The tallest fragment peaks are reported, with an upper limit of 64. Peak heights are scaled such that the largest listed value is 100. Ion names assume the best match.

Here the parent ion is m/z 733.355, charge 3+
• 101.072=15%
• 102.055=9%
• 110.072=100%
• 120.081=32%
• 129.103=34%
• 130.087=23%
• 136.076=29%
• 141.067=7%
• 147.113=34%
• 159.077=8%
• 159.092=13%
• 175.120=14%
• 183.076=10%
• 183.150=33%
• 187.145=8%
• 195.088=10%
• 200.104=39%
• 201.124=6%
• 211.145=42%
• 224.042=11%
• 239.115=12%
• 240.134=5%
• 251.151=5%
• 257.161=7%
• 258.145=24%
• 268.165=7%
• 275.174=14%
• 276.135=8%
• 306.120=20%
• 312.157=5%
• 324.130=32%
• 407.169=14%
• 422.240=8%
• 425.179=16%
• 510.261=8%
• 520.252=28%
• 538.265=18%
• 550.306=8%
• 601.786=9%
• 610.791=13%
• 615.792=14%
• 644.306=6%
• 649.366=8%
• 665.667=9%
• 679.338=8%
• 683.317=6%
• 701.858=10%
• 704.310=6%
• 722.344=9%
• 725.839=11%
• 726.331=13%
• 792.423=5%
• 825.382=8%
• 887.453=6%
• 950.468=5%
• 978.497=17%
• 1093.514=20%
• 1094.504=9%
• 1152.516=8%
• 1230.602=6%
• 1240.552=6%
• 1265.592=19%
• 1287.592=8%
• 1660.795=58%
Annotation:
m/z 101.072: Imm-Q
m/z 102.055: Imm-E
m/z 110.072: Imm-H
m/z 120.081: Imm-F
m/z 129.103: y1-H2O
m/z 130.087: y1-NH3
m/z 136.076: Imm-Y
m/z 147.113: y1
m/z 159.077: a2
m/z 183.150: int. LP-CO
m/z 195.088: int. GH
m/z 211.145: int. LP
m/z 239.115: int. HT
m/z 257.161: y2-H2O
m/z 258.145: y2-NH3
m/z 275.174: y2
m/z 276.135: int. QF
m/z 306.120: b3-H2O
m/z 324.130: b3
m/z 407.169: b4-H2O
m/z 422.240: y3
m/z 425.179: b4
m/z 520.252: b5-H2O
m/z 538.265: b5
m/z 550.306: y4
m/z 601.786: b11-H2O(2+)
m/z 610.791: b11(2+)
m/z 615.792: y10(2+)
m/z 644.306: y11(2+)
m/z 679.338: y5
m/z 683.317: int. PIYGHD
m/z 725.839: y12(2+)
m/z 792.423: y6
m/z 887.453: y15(2+)
m/z 950.468: b9-H2O
m/z 978.497: y8
m/z 1093.514: y9
m/z 1287.592: y11
m/z 1660.795: y14
Peptide call: GEHTLPIYGHDADIEQFQK [99%]
Calculated monoisotopic mass: 2197.0440 Da
Bonds covered: 14 of 18
Source protein: Probable metallo-hydrolase YhfI (yhfI, O07607)
Observed mass: 2197.043 Da
Order taken from the database: G1-H3, P6-I7, A12-D13

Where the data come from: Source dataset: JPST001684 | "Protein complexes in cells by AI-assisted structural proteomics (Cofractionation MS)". Source species: Bacillus subtilis subsp. subtilis str. 168. Sample conditions: strain: 168. Digestion enzyme: trypsin. The mass spectrometer used for acquisition was Q Exactive.